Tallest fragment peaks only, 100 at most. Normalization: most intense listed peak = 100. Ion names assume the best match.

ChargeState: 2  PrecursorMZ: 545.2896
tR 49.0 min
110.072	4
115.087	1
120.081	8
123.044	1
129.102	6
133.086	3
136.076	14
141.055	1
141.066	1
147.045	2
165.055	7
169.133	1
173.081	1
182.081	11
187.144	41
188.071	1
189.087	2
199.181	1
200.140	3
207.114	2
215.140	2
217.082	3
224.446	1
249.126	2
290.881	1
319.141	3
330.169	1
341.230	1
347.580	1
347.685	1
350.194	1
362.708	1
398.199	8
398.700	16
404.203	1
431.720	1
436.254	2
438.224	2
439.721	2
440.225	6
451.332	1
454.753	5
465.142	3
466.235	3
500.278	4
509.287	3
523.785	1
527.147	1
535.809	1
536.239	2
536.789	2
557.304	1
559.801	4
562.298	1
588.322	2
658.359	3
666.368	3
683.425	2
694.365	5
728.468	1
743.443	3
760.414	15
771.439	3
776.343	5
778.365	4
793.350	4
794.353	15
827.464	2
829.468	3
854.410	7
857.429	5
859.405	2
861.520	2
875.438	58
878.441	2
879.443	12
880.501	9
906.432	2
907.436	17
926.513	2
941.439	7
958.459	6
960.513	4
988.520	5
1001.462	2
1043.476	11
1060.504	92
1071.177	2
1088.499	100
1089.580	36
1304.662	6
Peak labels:
182.081 → y1
319.141 → y2
588.322 → y4
760.414 → y6
875.438 → y7
438.224 → y7(2+)
988.520 → y8
215.140 → b2
330.169 → b3
658.359 → b6
771.439 → b7
454.753 → b8(2+)
857.429 → y7-18
187.144 → a2
743.443 → a7
341.230 → internal ARL
110.072 → imm H
136.076 → imm Y
Leading candidate: TIDTARLHY (confident, 99%)
Elemental formula: C48H76N14O15
Monoisotopic mass: 1088.5615 Da
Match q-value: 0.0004

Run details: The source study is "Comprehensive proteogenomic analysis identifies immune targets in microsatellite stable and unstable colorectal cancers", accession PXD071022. The sample was prepared from Homo sapiens. Experimental condition: material: primary tumor tissue (colon); clinical group: colorectal signet ring cell carcinoma; extract: HLA class I peptides (W6/32 immunoprecipitation). Keep in mind that nobody digested this sample with a protease before measuring it. Acquisition was done on Orbitrap Ascend.